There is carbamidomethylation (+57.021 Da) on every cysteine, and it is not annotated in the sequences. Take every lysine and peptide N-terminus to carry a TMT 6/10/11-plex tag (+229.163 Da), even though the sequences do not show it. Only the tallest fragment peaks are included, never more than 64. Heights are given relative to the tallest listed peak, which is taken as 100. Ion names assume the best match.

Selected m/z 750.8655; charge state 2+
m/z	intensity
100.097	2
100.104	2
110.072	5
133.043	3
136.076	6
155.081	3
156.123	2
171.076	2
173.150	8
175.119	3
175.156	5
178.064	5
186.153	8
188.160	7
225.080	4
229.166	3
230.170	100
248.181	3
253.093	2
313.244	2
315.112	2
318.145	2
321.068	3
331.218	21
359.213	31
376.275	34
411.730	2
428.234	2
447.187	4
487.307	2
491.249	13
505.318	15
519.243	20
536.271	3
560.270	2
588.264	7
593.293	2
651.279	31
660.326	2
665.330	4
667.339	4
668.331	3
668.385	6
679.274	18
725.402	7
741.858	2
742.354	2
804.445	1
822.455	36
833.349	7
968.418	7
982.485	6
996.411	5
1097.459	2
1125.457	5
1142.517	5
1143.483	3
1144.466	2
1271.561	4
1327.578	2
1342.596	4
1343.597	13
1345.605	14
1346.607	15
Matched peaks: [(133.043, "imm(C(cam))"), (136.076, "imm(Y)"), (155.081, "int. PG"), (230.170, "whole tag"), (315.112, "int. CPG"), (318.145, "int. PGY"), (321.068, "int. CC"), (331.218, "a1"), (359.213, "b1"), (376.275, "y1"), (411.730, "y5^2"), (447.187, "int. PGYE"), (487.307, "y2-18"), (491.249, "a2"), (505.318, "y2"), (519.243, "b2"), (651.279, "a3"), (668.385, "y3"), (679.274, "b3"), (725.402, "y4"), (741.858, "parent-18^2"), (742.354, "parent-17^2"), (804.445, "y5-18"), (822.455, "y5"), (833.349, "b5"), (968.418, "a6"), (982.485, "y6"), (996.411, "b6"), (1097.459, "a7"), (1125.457, "b7"), (1142.517, "y7")]
Likeliest peptide: ECCPGYEK
Chance of being right: 0.99
Modified residues: only the fixed ones | Formula: C58[13C]8H103N13[15N]2O20S2 | Mass error: +0.7 ppm | Backbone bonds with an ion: 7 of 7 | Protein match: Transforming growth factor-beta-induced protein ig-h3 (TGFBI, Q15582) | Protein positions: 83-90 | Organism: Homo sapiens | Observed mass: 1499.716 Da | Termini: one end was not made by the enzyme | Stretches of unproven order: none

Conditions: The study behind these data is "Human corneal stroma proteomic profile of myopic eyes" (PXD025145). Species: Homo sapiens. The protease used was trypsin. The instrument in this experiment was Q Exactive; ions were fragmented by HCD.